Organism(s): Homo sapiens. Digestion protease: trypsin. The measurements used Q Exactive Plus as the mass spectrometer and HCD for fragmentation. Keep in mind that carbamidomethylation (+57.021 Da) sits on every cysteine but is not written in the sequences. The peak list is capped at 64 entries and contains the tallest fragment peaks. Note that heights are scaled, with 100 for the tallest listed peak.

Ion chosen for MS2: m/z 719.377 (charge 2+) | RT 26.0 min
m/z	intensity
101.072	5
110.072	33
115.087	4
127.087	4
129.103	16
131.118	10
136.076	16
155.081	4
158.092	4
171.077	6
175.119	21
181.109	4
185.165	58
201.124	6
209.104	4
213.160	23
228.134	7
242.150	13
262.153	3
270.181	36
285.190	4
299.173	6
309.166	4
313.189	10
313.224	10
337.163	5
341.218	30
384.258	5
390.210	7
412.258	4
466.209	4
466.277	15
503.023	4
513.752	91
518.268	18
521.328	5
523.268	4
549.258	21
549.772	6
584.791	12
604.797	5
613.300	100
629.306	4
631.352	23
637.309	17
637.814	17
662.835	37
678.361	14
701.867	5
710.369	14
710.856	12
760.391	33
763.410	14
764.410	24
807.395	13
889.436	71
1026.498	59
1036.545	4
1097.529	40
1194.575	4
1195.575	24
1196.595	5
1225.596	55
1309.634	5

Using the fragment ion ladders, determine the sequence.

Since the precursor at m/z 719.377 has charge 2+, its neutral mass is 1436.739 Da.

y series read C-terminus first; origin at water plus a proton (19.018):
y1 175.119: +156.101 = R
y2 262.153: +87.034 = S
y3 390.210: +128.057 = Q
y4 518.268: +128.058 = Q
y5 631.352: +113.084 = L/I
y6 760.391: +129.039 = E
y7 889.436: +129.045 = E
y8 1026.498: +137.062 = H
y9 1097.529: +71.031 = A
y ion 1225.596: +128.067 = perhaps Q, or A + G (order unknown)
What remains between the final y ion and the whole peptide (MH+)? 212.15 = perhaps L/I + V (order unknown)

b ions, from the N-terminus, starting at a proton (1.007):
b2 213.160: +212.153 = perhaps L/I + V (order unknown)
b3 270.181: +57.021 = G
b4 341.218: +71.037 = A
b5 412.258: +71.040 = A
b7 678.361: +266.103 = perhaps E + H (order unknown)
b8 807.395: +129.034 = E

What the steps support is (212.153 Da)GAAHEELQQSR; they leave the rest open. L is written for L/I.

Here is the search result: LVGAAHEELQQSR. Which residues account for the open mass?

- LV: calculated 212.152, observed 212.153
The peptide's calculated mass is 1436.737 Da.

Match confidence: 99%
Annotation:
- 175.119: y1
- 262.153: y2
- 390.210: y3
- 518.268: y4
- 631.352: y5
- 760.391: y6
- 889.436: y7
- 1026.498: y8
- 513.752: y8++
- 1097.529: y9
- 584.791: y10++
- 1225.596: y11
- 613.300: y11++
- 662.835: y12++
- 213.160: b2
- 270.181: b3
- 341.218: b4
- 412.258: b5
- 678.361: b7
- 807.395: b8
- 158.092: y1-NH3
- 185.165: a2
- 313.224: a4
- 384.258: a5
- 710.369: parent-H2O++
- 710.856: parent-NH3++
- 181.109: int. AH-CO
- 209.104: int. AH
- 228.134: int. VGA
- 242.150: int. LQ
- 299.173: int. VGAA
- 337.163: int. GAAH
- 101.072: imm(Q)
- 110.072: imm(H)